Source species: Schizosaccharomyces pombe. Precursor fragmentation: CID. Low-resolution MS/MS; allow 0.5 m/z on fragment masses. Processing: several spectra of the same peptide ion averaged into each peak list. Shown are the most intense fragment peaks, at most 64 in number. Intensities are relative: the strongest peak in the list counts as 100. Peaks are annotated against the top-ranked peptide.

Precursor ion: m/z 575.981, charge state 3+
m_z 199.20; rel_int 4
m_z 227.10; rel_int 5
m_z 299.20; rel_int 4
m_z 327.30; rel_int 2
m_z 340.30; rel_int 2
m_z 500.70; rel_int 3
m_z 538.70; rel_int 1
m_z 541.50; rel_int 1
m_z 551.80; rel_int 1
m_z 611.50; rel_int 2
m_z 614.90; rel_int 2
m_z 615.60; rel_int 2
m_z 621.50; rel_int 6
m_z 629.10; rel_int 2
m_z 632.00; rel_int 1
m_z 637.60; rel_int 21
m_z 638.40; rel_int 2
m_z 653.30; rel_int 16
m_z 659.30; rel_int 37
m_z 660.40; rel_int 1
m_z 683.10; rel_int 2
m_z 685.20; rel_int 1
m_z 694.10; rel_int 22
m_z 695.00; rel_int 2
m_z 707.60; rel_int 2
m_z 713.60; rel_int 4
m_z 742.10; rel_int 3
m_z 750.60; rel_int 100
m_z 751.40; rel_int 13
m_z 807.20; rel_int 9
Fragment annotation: y12++ (637.60) | y13++ +I (694.10) | y14++ +L (750.60) | y14+++ (500.70) | y15++ +L (807.20) | b2+ +IL (227.10) | b3+ +L (340.30) | a2+ (199.20)
Proposed sequence: ILLINGAQEFAHSQGK (prob. 90%)
Calculated mass: 1724.9210 Da
Share of listed intensity explained: 60%
Bonds covered: 4 of 15
Protein's organism: Schizosaccharomyces pombe
Residues whose order the peaks leave open: N5-K16